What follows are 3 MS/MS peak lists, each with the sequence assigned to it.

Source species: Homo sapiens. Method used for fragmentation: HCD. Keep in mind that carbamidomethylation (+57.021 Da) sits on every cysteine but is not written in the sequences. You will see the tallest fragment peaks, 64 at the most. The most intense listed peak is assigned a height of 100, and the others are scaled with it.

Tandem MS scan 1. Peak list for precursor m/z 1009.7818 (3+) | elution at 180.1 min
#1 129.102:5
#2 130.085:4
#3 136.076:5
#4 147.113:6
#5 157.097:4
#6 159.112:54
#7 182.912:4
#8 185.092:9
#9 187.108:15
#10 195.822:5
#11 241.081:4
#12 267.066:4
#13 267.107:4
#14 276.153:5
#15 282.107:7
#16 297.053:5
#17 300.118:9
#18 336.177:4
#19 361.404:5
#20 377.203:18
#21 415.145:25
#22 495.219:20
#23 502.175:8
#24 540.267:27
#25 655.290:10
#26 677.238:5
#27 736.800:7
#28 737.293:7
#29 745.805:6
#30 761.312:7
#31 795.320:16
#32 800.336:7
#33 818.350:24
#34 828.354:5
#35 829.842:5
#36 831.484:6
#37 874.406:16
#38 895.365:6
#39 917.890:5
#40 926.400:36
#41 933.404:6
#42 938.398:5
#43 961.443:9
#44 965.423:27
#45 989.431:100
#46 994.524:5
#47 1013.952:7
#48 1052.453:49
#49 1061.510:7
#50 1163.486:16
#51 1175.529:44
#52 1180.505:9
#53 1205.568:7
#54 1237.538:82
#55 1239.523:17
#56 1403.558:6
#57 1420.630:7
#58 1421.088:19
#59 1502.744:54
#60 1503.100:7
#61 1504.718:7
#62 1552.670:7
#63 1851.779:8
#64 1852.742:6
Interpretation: SVPPHEADNLDPSDDSLGQSFYDYTEK as its M+1 isotope (confidence 0.90)
Modified residues: none
Fragment matches:
#1 129.102:5 [y1-H2O+]
#2 130.085:4 [y1-NH3+]
#3 136.076:5 [Imm-Y]
#4 147.113:6 [y1+]
#5 157.097:4 [internal PS-CO]
#6 159.112:54 [a2+]
#7 182.912:4 [?]
#8 185.092:9 [internal PS]
#9 187.108:15 [b2+]
#10 195.822:5 [?]
#11 241.081:4 [?]
#12 267.066:4 [?]
#13 267.107:4 [internal HE]
#14 276.153:5 [y2+]
#15 282.107:7 [internal DPS-H2O]
#16 297.053:5 [?]
#17 300.118:9 [internal DPS]
#18 336.177:4 [?]
#19 361.404:5 [?]
#20 377.203:18 [y3+]
#21 415.145:25 [internal DPSD]
#22 495.219:20 [?]
#23 502.175:8 [internal PSDDS]
#24 540.267:27 [y4+]
#25 655.290:10 [y5+]
#26 677.238:5 [?]
#27 736.800:7 [?]
#28 737.293:7 [?]
#29 745.805:6 [?]
#30 761.312:7 [?]
#31 795.320:16 [?]
#32 800.336:7 [y6-H2O+]
#33 818.350:24 [y6+]
#34 828.354:5 [?]
#35 829.842:5 [b16-H2O++]
#36 831.484:6 [?]
#37 874.406:16 [?]
#38 895.365:6 [?]
#39 917.890:5 [y16-NH3++]
#40 926.400:36 [y16++]
#41 933.404:6 [?]
#42 938.398:5 [?]
#43 961.443:9 [?]
#44 965.423:27 [y7+]
#45 989.431:100 [?]
#46 994.524:5 [?]
#47 1013.952:7 [?]
#48 1052.453:49 [y8+]
#49 1061.510:7 [?]
#50 1163.486:16 [y9-NH3+]
#51 1175.529:44 [b11+]
#52 1180.505:9 [y9+]
#53 1205.568:7 [?]
#54 1237.538:82 [y10+]
#55 1239.523:17 [?]
#56 1403.558:6 [?]
#57 1420.630:7 [y25++]
#58 1421.088:19 [?]
#59 1502.744:54 [?]
#60 1503.100:7 [?]
#61 1504.718:7 [?]
#62 1552.670:7 [y13+]
#63 1851.779:8 [y16+]
#64 1852.742:6 [?]

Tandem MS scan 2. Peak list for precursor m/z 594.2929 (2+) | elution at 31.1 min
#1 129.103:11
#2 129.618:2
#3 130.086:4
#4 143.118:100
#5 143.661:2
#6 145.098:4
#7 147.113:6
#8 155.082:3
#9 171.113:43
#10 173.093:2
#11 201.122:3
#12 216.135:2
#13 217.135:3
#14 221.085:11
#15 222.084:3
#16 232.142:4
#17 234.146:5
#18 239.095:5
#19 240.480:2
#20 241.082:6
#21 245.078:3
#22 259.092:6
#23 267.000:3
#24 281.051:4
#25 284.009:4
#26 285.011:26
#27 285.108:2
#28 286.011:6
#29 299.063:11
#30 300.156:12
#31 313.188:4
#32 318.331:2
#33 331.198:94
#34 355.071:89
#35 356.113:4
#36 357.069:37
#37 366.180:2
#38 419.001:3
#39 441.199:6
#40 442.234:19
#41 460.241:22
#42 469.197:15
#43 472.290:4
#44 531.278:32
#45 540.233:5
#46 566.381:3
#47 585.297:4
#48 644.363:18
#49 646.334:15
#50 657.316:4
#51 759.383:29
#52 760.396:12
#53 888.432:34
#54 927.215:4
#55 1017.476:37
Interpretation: GIEEDLAEPSK (confidence 0.99)
Modified residues: none | Precursor mass error: -0.4 ppm
Fragment matches:
#1 129.103:11 [y1-H2O+]
#2 129.618:2 [?]
#3 130.086:4 [y1-NH3+]
#4 143.118:100 [a2+]
#5 143.661:2 [?]
#6 145.098:4 [?]
#7 147.113:6 [y1+]
#8 155.082:3 [?]
#9 171.113:43 [b2+]
#10 173.093:2 [?]
#11 201.122:3 [?]
#12 216.135:2 [y2-H2O+]
#13 217.135:3 [?]
#14 221.085:11 [?]
#15 222.084:3 [?]
#16 232.142:4 [?]
#17 234.146:5 [y2+]
#18 239.095:5 [?]
#19 240.480:2 [?]
#20 241.082:6 [internal EE-H2O]
#21 245.078:3 [internal ED]
#22 259.092:6 [internal EE]
#23 267.000:3 [?]
#24 281.051:4 [?]
#25 284.009:4 [?]
#26 285.011:26 [?]
#27 285.108:2 [?]
#28 286.011:6 [?]
#29 299.063:11 [?]
#30 300.156:12 [b3+]
#31 313.188:4 [y3-H2O+]
#32 318.331:2 [?]
#33 331.198:94 [y3+]
#34 355.071:89 [?]
#35 356.113:4 [?]
#36 357.069:37 [?]
#37 366.180:2 [?]
#38 419.001:3 [?]
#39 441.199:6 [?]
#40 442.234:19 [y4-H2O+]
#41 460.241:22 [y4+]
#42 469.197:15 [?]
#43 472.290:4 [?]
#44 531.278:32 [y5+]
#45 540.233:5 [?]
#46 566.381:3 [?]
#47 585.297:4 [?]
#48 644.363:18 [y6+]
#49 646.334:15 [?]
#50 657.316:4 [b6+]
#51 759.383:29 [y7+]
#52 760.396:12 [?]
#53 888.432:34 [y8+]
#54 927.215:4 [?]
#55 1017.476:37 [y9+]

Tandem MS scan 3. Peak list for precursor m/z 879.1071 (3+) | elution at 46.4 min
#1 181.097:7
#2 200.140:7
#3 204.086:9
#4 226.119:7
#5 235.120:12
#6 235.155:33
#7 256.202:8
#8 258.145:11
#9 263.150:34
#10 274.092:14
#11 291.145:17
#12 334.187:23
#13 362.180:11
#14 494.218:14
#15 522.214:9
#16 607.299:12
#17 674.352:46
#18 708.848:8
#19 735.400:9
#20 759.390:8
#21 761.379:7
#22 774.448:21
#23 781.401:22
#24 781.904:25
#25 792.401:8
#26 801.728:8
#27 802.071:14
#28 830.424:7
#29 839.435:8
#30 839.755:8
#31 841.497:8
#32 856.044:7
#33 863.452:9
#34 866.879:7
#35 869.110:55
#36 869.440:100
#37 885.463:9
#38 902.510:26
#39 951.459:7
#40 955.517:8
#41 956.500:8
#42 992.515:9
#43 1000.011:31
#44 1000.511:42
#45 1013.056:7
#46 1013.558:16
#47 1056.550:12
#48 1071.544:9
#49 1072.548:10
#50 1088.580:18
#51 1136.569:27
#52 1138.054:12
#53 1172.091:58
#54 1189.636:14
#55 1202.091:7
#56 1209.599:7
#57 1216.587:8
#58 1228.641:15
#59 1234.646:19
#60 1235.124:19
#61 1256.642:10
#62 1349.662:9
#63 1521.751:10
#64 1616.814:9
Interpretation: (+42.01)-HLACLPREPGLCTWQSLRSQIA (confidence 0.90)
Modified residues: acetylation on the N-terminus | Precursor mass error: -6.2 ppm
Fragment matches:
#1 181.097:7 [?]
#2 200.140:7 [?]
#3 204.086:9 [?]
#4 226.119:7 [?]
#5 235.120:12 [?]
#6 235.155:33 [?]
#7 256.202:8 [?]
#8 258.145:11 [?]
#9 263.150:34 [?]
#10 274.092:14 [?]
#11 291.145:17 [?]
#12 334.187:23 [?]
#13 362.180:11 [?]
#14 494.218:14 [?]
#15 522.214:9 [?]
#16 607.299:12 [?]
#17 674.352:46 [?]
#18 708.848:8 [?]
#19 735.400:9 [?]
#20 759.390:8 [?]
#21 761.379:7 [?]
#22 774.448:21 [y7+]
#23 781.401:22 [?]
#24 781.904:25 [?]
#25 792.401:8 [?]
#26 801.728:8 [?]
#27 802.071:14 [?]
#28 830.424:7 [?]
#29 839.435:8 [?]
#30 839.755:8 [?]
#31 841.497:8 [?]
#32 856.044:7 [?]
#33 863.452:9 [?]
#34 866.879:7 [?]
#35 869.110:55 [?]
#36 869.440:100 [?]
#37 885.463:9 [y8-NH3+]
#38 902.510:26 [y8+]
#39 951.459:7 [?]
#40 955.517:8 [?]
#41 956.500:8 [?]
#42 992.515:9 [?]
#43 1000.011:31 [y17++]
#44 1000.511:42 [y17++ iso1]
#45 1013.056:7 [?]
#46 1013.558:16 [?]
#47 1056.550:12 [y18++]
#48 1071.544:9 [y9-NH3+]
#49 1072.548:10 [y9-NH3+ iso1]
#50 1088.580:18 [y9+]
#51 1136.569:27 [y19++]
#52 1138.054:12 [?]
#53 1172.091:58 [y20++]
#54 1189.636:14 [y10+]
#55 1202.091:7 [?]
#56 1209.599:7 [?]
#57 1216.587:8 [?]
#58 1228.641:15 [y21++]
#59 1234.646:19 [?]
#60 1235.124:19 [?]
#61 1256.642:10 [?]
#62 1349.662:9 [y11+]
#63 1521.751:10 [?]
#64 1616.814:9 [y14+]